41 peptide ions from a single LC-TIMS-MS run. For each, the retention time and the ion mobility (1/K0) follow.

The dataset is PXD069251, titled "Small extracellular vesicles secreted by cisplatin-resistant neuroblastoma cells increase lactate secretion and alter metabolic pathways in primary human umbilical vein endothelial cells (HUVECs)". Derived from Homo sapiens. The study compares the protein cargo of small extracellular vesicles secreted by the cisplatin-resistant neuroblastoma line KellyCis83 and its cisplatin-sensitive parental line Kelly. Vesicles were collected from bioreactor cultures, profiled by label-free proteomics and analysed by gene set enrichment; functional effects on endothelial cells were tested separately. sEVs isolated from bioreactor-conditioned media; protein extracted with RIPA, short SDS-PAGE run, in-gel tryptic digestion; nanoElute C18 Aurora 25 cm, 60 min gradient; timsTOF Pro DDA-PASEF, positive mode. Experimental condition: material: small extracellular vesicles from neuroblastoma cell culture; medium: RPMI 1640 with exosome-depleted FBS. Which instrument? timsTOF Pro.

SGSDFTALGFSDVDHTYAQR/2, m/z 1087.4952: 35.4 min, 1/K0 1.251
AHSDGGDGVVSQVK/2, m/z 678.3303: 11.0 min, 1/K0 0.939
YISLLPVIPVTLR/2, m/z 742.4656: 56.9 min, 1/K0 1.009
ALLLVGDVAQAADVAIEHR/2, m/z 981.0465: 48.6 min, 1/K0 1.265
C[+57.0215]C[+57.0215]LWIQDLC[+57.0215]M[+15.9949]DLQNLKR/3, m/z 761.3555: 50.6 min, 1/K0 0.946
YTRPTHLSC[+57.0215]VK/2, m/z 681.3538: 10.1 min, 1/K0 0.961
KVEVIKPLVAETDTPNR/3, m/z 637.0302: 22.2 min, 1/K0 0.825
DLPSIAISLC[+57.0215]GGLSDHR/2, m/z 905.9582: 43.5 min, 1/K0 1.171
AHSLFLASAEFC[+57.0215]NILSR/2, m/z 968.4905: 45.8 min, 1/K0 1.149
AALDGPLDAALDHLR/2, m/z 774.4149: 42.9 min, 1/K0 1.093
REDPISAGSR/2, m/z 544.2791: 9.8 min, 1/K0 0.834
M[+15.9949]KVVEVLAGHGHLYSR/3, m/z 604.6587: 18.4 min, 1/K0 0.913
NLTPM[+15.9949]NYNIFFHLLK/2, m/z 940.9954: 48.6 min, 1/K0 1.165
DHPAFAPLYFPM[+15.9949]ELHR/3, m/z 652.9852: 38.9 min, 1/K0 0.931
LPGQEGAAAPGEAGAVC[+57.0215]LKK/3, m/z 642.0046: 20.8 min, 1/K0 0.926
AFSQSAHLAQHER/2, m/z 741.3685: 9.9 min, 1/K0 1.042
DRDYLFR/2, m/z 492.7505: 20.5 min, 1/K0 0.834
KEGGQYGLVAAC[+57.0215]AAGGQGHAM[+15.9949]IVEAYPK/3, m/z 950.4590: 26.7 min, 1/K0 1.014
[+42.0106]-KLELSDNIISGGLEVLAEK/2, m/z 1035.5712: 53.6 min, 1/K0 1.212
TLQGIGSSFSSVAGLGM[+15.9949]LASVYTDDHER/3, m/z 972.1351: 49.2 min, 1/K0 1.206
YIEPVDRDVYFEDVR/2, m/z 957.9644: 33.0 min, 1/K0 1.144
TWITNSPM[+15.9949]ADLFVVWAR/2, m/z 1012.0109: 54.7 min, 1/K0 1.190
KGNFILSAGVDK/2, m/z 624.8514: 22.7 min, 1/K0 0.927
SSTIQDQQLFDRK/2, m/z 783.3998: 20.2 min, 1/K0 1.033
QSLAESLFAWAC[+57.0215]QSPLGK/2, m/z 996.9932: 57.6 min, 1/K0 1.153
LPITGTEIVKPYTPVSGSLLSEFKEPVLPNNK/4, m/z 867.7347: 47.3 min, 1/K0 1.139
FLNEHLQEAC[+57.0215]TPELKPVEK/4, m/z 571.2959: 26.6 min, 1/K0 0.880
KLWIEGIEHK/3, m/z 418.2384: 23.2 min, 1/K0 0.739
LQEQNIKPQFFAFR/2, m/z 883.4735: 35.4 min, 1/K0 1.139
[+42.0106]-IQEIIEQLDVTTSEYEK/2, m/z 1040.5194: 58.2 min, 1/K0 1.145
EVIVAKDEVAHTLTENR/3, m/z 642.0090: 22.9 min, 1/K0 0.893
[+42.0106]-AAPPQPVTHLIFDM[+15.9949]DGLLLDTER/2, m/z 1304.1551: 55.1 min, 1/K0 1.324
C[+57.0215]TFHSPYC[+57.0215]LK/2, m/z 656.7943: 20.5 min, 1/K0 0.954
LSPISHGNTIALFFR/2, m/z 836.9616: 41.4 min, 1/K0 1.091
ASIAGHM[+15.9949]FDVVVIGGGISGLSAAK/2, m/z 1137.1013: 42.8 min, 1/K0 1.286
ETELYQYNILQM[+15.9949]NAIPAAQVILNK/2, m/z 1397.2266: 52.4 min, 1/K0 1.373
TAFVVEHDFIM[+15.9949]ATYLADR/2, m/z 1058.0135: 42.4 min, 1/K0 1.240
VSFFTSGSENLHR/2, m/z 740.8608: 24.7 min, 1/K0 1.048
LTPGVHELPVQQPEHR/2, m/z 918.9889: 19.3 min, 1/K0 1.123
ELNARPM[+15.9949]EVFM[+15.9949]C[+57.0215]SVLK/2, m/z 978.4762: 30.4 min, 1/K0 1.176
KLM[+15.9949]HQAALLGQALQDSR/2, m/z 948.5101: 22.4 min, 1/K0 1.135